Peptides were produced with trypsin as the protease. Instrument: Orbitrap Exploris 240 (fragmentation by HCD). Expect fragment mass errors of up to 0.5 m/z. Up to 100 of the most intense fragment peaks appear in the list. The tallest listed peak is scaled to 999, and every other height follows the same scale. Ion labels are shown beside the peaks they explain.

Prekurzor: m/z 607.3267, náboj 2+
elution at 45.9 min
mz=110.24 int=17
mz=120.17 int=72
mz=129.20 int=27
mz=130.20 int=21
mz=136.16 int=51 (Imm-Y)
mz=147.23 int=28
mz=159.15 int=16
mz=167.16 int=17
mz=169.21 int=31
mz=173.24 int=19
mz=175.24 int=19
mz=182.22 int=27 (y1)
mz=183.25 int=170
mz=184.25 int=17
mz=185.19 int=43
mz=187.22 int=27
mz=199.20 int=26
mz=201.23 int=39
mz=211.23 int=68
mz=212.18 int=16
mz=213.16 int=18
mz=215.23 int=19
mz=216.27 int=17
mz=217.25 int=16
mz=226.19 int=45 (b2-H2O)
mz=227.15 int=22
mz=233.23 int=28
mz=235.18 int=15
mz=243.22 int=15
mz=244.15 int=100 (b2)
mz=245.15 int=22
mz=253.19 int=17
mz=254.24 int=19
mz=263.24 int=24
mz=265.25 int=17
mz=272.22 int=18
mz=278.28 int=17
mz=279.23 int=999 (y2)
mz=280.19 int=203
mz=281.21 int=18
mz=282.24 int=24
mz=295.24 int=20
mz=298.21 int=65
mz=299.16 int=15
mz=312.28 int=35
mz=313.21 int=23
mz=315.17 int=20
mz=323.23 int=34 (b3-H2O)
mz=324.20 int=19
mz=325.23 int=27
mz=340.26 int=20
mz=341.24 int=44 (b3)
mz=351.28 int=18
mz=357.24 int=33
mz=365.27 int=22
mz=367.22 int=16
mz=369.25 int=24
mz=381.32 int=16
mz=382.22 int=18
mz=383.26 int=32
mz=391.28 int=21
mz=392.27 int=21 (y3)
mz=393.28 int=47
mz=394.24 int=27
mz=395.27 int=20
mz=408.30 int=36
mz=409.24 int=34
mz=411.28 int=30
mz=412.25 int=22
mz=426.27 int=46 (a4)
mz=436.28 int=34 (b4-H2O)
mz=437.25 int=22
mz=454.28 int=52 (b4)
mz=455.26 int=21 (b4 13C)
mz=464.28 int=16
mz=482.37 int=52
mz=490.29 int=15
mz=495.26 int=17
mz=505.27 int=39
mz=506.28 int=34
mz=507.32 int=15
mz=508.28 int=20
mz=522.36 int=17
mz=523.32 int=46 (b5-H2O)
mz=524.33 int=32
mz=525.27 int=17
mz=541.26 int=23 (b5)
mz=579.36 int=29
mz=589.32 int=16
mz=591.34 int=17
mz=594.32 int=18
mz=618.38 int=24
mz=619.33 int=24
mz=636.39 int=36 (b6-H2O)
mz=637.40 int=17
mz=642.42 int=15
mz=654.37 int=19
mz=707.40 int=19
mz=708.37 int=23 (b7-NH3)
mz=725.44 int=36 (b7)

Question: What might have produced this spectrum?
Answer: ENPISLAPIPY
Reliability: firm, 99%
Close rivals: -